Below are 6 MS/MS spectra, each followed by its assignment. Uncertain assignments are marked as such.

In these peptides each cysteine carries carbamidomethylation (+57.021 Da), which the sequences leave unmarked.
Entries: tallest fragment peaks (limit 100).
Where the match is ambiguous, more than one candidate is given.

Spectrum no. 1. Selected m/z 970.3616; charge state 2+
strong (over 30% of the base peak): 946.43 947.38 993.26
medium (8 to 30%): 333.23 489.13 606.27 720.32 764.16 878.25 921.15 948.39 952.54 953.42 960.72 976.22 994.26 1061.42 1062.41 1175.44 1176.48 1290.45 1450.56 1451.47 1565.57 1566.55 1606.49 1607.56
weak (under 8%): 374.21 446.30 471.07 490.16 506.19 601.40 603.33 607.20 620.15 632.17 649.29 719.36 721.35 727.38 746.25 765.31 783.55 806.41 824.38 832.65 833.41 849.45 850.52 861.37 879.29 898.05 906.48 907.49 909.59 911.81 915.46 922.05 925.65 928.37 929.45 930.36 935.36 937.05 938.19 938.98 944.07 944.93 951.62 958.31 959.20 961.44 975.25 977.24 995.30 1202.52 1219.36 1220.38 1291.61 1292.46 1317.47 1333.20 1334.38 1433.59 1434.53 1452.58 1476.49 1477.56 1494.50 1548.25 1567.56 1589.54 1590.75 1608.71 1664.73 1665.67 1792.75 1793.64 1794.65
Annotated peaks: 333.23 [y3], 374.21 [b3], 446.30 [y4], 471.07 [b4-H2O], 489.13 [b4], 490.16 [b4 isotope], 606.27 [y5], 607.20 [y5 isotope], 632.17 [b5-NH3], 649.29 [b5], 720.32 [y6], 721.35 [y6 isotope], 746.25 [b6-H2O], 764.16 [b6], 765.31 [b6 isotope], 849.45 [y7], 850.52 [y7 isotope], 861.37 [b7-H2O], 879.29 [b7], 928.37 [y8-H2O], 929.45 [y8-NH3], 930.36 [y8-NH3 isotope], 946.43 [y8], 947.38 [y8 isotope], 961.44 [prec-H2O++], 976.22 [b8-H2O], 1061.42 [y9], 1062.41 [y9 isotope], 1176.48 [y10], 1220.38 [b10], 1317.47 [b11-NH3], 1334.38 [b11], 1433.59 [y12-H2O], 1434.53 [y12-NH3], 1476.49 [b12-H2O], 1477.56 [b12-H2O isotope], 1494.50 [b12], 1566.55 [y13], 1567.56 [y13 isotope], 1589.54 [b13-H2O], 1607.56 [b13], 1608.71 [b13 isotope]
Match: CNVDCDN[+0.9840]DPENCIGEK (favoured, 65%); else CNVDCDNDPEN[+0.9840]CIGEK (outside chance, 30%)

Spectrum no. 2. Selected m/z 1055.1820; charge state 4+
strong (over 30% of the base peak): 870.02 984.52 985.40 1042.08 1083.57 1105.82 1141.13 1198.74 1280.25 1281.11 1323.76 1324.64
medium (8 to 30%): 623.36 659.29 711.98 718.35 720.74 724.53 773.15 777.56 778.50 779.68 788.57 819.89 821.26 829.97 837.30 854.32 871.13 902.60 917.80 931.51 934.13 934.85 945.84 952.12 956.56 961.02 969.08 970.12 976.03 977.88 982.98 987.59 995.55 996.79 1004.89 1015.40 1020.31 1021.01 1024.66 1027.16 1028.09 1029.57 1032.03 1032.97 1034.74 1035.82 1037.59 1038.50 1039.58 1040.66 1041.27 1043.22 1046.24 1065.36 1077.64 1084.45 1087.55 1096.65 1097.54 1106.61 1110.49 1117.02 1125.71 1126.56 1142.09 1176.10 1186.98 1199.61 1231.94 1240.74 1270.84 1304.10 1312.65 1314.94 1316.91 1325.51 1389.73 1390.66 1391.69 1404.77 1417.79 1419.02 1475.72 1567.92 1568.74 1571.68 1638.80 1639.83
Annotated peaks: 659.29 [y5], 829.97 [b15++], 837.30 [b7-H2O], 870.02 [y14++], 969.08 [b17++], 984.52 [y16++], 1083.57 [b9 or y28+++], 1105.82 [y18++], 1125.71 [b20++], 1141.13 [y19++], 1176.10 [b21++], 1198.74 [y20++], 1280.25 [y21++], 1323.76 [y22++], 1417.79 [y24++], 1567.92 [y27++], 1571.68 [b14]
Match: EHESEENDIGENGMSYDAELTQYENAEDMARPEEER picked at isotope +1 (outside chance, 25%); else EHESEENDIGEN[+0.9840]GMSYDAELTQYENAEDMARPEEER (outside chance, 10%); else none of these (favoured, 65%)

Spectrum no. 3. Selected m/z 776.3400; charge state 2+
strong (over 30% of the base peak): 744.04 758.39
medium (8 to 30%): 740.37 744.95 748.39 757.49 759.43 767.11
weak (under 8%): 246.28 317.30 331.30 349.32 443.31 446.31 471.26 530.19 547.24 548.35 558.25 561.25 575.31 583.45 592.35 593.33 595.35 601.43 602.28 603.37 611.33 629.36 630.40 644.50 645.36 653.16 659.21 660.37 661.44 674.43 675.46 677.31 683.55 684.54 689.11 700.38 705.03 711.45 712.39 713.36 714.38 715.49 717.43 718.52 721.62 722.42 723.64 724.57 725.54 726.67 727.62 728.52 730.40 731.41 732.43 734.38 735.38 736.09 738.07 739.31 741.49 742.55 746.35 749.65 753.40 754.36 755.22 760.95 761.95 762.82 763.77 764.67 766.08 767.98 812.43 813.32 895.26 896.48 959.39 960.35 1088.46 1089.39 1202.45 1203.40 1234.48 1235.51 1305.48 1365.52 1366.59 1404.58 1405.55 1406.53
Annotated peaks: 246.28 [y2], 317.30 [y3], 331.30 [b3-H2O], 349.32 [b3], 446.31 [b4-NH3], 575.31 [b5-NH3], 592.35 [b5], 595.35 [y5], 767.11 [prec-H2O++], 812.43 [y7], 813.32 [y7 isotope], 959.39 [y8], 960.35 [y8 isotope], 1088.46 [y9], 1089.39 [y9 isotope], 1202.45 [y10], 1203.40 [y10 isotope], 1234.48 [b10], 1235.51 [b10 isotope], 1305.48 [b11], 1365.52 [y11], 1366.59 [y11 isotope], 1404.58 [b12], 1405.55 [b12 isotope]
Match: GKYNEM[+15.9949]GCYDAVK picked at isotope +1 (secure, 99%)
PTMs: oxidation on M6

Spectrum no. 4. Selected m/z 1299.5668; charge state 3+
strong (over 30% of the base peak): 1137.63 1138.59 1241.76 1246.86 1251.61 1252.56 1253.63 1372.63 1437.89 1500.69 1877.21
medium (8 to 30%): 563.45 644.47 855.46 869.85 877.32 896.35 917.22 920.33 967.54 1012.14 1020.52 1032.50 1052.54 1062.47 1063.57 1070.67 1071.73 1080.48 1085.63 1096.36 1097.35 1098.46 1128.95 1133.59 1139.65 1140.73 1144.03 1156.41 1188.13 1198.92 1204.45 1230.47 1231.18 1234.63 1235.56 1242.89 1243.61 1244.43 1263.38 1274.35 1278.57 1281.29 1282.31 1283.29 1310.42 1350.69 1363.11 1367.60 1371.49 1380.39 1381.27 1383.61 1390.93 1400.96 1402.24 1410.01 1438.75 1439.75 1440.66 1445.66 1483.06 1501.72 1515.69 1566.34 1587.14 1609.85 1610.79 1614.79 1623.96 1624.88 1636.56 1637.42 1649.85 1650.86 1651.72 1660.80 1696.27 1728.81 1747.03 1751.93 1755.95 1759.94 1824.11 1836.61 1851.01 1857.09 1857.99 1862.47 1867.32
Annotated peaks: 967.54 [b8], 1020.52 [y19++], 1063.57 [y9-NH3], 1080.48 [y9], 1096.36 [b9], 1097.35 [b9 isotope], 1137.63 [y10], 1138.59 [y10 isotope], 1230.47 [b21++], 1234.63 [y11-NH3], 1235.56 [y11-NH3 isotope], 1243.61 [b10], 1251.61 [y11], 1252.56 [y11 isotope], 1274.35 [b22++], 1350.69 [y12], 1437.89 [y13], 1438.75 [y13 isotope], 1500.69 [b12], 1501.72 [b12 isotope], 1623.96 [y15], 1624.88 [y15 isotope], 1728.81 [b14]
Match: HNPTEEMQEFQEN[+0.9840]LEGETEGESVNGPNEMTFTLK (outside chance, 30%); else HNPTEEMQEFQENLEGETEGESVN[+0.9840]GPNEMTFTLK (outside chance, 20%); else HNPTEEMQEFQ[+0.9840]ENLEGETEGESVNGPNEMTFTLK (outside chance, 10%); else HNPTEEMQEFQENLEGETEGESVNGPNEMTFTLK picked at isotope +1 (outside chance, 10%); else none of these (outside chance, 30%)

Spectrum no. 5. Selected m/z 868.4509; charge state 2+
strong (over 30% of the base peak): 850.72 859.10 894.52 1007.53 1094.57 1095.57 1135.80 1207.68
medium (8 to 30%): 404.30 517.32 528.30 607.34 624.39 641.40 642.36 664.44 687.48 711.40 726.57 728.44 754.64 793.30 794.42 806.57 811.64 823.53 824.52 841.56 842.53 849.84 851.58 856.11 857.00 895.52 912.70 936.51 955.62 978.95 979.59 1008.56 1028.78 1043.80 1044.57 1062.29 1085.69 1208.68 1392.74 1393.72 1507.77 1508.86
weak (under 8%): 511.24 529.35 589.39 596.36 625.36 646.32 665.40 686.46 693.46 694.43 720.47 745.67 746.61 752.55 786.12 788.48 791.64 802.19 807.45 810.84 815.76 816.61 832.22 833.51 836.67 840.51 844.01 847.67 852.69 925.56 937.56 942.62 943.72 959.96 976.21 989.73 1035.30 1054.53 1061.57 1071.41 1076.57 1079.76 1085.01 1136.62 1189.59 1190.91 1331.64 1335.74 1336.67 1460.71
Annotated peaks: 404.30 [y4], 511.24 [b5-NH3], 517.32 [y5], 528.30 [b5], 529.35 [b5 isotope], 624.39 [b6-NH3], 625.36 [b6-NH3 isotope], 641.40 [b6], 642.36 [b6 isotope], 646.32 [y6-H2O], 664.44 [y6], 665.40 [y6 isotope], 711.40 [b7-NH3], 728.44 [b7], 754.64 [y14++], 793.30 [y7], 794.42 [y7 isotope], 823.53 [b8-H2O], 841.56 [b8], 842.53 [b8 isotope], 859.10 [prec-H2O++], 894.52 [y8], 895.52 [y8 isotope], 925.56 [b9-NH3], 942.62 [b9], 1007.53 [y9], 1008.56 [y9 isotope], 1054.53 [b10-NH3], 1071.41 [b10], 1076.57 [y10-H2O], 1094.57 [y10], 1095.57 [y10 isotope], 1189.59 [y11-H2O], 1207.68 [y11], 1208.68 [y11 isotope], 1331.64 [b12], 1335.74 [y12], 1336.67 [y12 isotope], 1392.74 [y13], 1393.72 [y13 isotope], 1460.71 [b13], 1507.77 [y14], 1508.86 [y14 isotope]
Match: NLDGQLSLTEFIEGAK picked at isotope +1 (secure, 99%)
PTMs: none

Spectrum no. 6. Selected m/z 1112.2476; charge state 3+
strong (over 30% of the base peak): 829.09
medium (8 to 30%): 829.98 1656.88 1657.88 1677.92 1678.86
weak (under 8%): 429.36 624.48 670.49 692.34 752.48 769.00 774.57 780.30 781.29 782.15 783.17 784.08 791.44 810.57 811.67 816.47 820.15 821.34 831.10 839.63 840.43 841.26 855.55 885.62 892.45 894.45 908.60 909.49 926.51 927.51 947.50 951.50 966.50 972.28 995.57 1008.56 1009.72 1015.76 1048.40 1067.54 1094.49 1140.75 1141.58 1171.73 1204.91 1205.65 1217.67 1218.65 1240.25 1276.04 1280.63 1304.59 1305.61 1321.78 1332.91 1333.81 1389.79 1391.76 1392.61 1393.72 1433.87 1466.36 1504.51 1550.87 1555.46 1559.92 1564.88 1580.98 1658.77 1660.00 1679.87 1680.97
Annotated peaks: 692.34 [y6], 783.17 [b15++], 820.15 [y17-H2O++], 829.09 [y17++], 839.63 [b16++], 885.62 [y18++], 926.51 [b9], 927.51 [b9 isotope], 972.28 [b19++], 1015.76 [b20++], 1140.75 [y23++], 1204.91 [y24++], 1304.59 [y13], 1305.61 [y13 isotope], 1391.76 [y14], 1392.61 [y14 isotope], 1656.88 [y17], 1657.88 [y17 isotope], 1677.92 [b16], 1678.86 [b16 isotope]
Match: VEVTQINAAKPEGQVIPPASSGGPNTVTSTEVR picked at isotope +1 (probable, 90%)
PTMs: none

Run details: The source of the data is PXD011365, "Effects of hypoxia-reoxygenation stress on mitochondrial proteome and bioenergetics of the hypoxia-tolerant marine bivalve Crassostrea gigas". Organism: Magallana gigas. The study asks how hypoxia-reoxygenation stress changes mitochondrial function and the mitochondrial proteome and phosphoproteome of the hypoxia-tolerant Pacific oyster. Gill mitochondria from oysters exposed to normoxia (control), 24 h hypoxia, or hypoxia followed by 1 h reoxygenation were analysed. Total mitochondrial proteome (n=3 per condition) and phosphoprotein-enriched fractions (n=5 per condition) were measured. Gill mitochondria isolated; total proteins separated by 1D PAGE and in-gel trypsin digested (LTQ Orbitrap Classic), or phosphoproteins enriched with Pro-Q Diamond, short 1D PAGE cleanup, in-gel digestion, StageTips; C18 nanoLC, data-dependent CID MS/MS on LTQ Orbitrap Velos. Digestion was done with trypsin. Fragment m/z values are accurate only to about 0.5.